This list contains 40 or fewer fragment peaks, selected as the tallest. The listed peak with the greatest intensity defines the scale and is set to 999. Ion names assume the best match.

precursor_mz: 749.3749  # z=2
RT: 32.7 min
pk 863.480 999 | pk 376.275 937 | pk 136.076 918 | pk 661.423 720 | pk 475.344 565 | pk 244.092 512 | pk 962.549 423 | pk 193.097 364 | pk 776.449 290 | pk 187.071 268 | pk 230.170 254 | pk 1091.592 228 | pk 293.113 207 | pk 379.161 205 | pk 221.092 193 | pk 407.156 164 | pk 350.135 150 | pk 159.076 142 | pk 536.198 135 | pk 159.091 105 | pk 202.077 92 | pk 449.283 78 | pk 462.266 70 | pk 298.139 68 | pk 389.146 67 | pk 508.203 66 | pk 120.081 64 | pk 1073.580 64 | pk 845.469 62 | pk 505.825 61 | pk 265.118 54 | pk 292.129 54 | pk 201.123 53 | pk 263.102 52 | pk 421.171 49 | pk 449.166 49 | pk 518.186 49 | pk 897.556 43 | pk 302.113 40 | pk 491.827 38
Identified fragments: imm(Y) at 136.076 | a2 at 159.076 | imm(W) at 159.091 | b2 at 187.071 | internal GY-CO at 193.097 | internal GY at 221.092 | intact tag at 230.170 | b3 at 244.092 | internal YE-CO at 265.118 | internal AGY at 292.129 | internal YE at 293.113 | internal DW at 302.113 | internal GYE at 350.135 | y1 at 376.275 | a4 at 379.161 | b4-H2O at 389.146 | b4 at 407.156 | internal AGYE at 421.171 | y2 at 475.344 | a5 at 508.203 | b5-H2O at 518.186 | b5 at 536.198 | y3 at 661.423 | y4 at 776.449 | y5-H2O at 845.469 | y5 at 863.480 | y6 at 962.549 | y7-H2O at 1073.580 | y7 at 1091.592
What it could be:
  DAGYEVSDWVK(+229.16)	high
Precursor mass error: +0.2 ppm | Bonds covered: 9 of 10 | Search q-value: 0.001 | Observed mass: 1496.735 Da

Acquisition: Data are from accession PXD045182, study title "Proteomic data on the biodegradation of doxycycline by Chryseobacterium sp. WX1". The sample was obtained from Chryseobacterium sp. P567. Recorded for this sample: strain: WX1; material: cells; time: 24 h; medium: doxycycline degradation medium. Protein cleavage by trypsin. How were the spectra acquired? On Orbitrap Exploris 480, using HCD.